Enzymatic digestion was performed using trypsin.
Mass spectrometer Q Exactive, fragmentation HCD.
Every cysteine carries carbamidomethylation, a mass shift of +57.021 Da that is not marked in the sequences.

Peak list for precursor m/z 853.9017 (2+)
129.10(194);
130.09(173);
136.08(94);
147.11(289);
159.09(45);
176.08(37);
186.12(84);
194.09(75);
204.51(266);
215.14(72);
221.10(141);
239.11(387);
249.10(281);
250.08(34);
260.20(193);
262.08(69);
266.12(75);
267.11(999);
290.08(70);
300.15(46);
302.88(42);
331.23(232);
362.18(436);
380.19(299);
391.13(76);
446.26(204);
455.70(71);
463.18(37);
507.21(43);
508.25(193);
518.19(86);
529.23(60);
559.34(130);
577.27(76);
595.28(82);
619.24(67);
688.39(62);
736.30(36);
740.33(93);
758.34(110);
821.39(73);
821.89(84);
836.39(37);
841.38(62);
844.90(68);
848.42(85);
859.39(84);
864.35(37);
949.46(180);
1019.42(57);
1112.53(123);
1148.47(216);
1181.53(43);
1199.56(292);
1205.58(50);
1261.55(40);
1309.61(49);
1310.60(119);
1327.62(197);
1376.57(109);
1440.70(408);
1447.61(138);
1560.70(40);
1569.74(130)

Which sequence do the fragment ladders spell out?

The neutral mass calculated from the precursor m/z 853.9017 and charge 2+ is 1705.789 Da.

y series read C-terminus first; origin at water plus a proton (19.018):
y1 147.11: +128.09 = K
y2 260.20: +113.09 = L/I
y3 331.23: +71.03 = A
y4 446.26: +115.03 = D
y5 559.34: +113.08 = L/I
y6 688.39: +129.05 = E
y7 848.42: +160.03 = C(+57.02)
y8 949.46: +101.04 = T
y9 1112.53: +163.07 = Y
y10 1199.56: +87.03 = S
y11 1327.62: +128.06 = Q
y12 1440.70: +113.08 = L/I
y13 1569.74: +129.04 = possibly E
The whole peptide (MH+) lies 137.06 above the last y ion, matching H

The b-ion series, read from the N-terminus, with a start of 1.007 (one proton):
b2 267.11: +266.10 = perhaps E + H (order unknown)
b3 380.19: +113.08 = L/I
b4 508.25: +128.06 = Q
b5 595.28: +87.03 = S
b6 758.34: +163.06 = Y
b7 859.39: +101.05 = T
b8 1019.42: +160.03 = C(+57.02)
b9 1148.47: +129.05 = E
b10 1261.55: +113.08 = L/I
b11 1376.57: +115.02 = D
b12 1447.61: +71.04 = A
b13 1560.70: +113.09 = L/I
Last b -> MH+ - H2O (whole peptide): 128.09 = K

Partial sequence: H<gap 129.04>LQSYTCELDALK. Any L could be I.

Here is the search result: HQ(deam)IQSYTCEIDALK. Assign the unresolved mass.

129.04 Da is Q(deam), whose residues add up to 129.043.
Whole peptide: calculated 1705.798 Da, measured 1705.789.

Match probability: 0.98
Peaks accounted for:
| m/z | ion |
|---|---|
| 147.11 | y1 |
| 260.20 | y2 |
| 331.23 | y3 |
| 446.26 | y4 |
| 559.34 | y5 |
| 688.39 | y6 |
| 848.42 | y7 |
| 949.46 | y8 |
| 1112.53 | y9 |
| 1199.56 | y10 |
| 1327.62 | y11 |
| 1440.70 | y12 |
| 1569.74 | y13 |
| 267.11 | b2 |
| 380.19 | b3 |
| 508.25 | b4 |
| 595.28 | b5 |
| 758.34 | b6 |
| 859.39 | b7 |
| 1019.42 | b8 |
| 1148.47 | b9 |
| 1261.55 | b10 |
| 1376.57 | b11 |
| 1447.61 | b12 |
| 1560.70 | b13 |
| 129.10 | y1-H2O |
| 130.09 | y1-NH3 |
| 1309.61 | y11-H2O |
| 1310.60 | y11-NH3 |
| 249.10 | b2-H2O |
| 250.08 | b2-NH3 |
| 362.18 | b3-H2O |
| 577.27 | b5-H2O |
| 740.33 | b6-H2O |
| 841.38 | b7-H2O |
| 239.11 | a2 |
| 844.90 | precursor-H2O²⁺ |
| 262.08 | int(TC) |
| 290.08 | int(CE) |
| 300.15 | int(IDA) |
| 391.13 | int(TCE) |
| 518.19 | int(CEID) |
| 136.08 | imm. Y |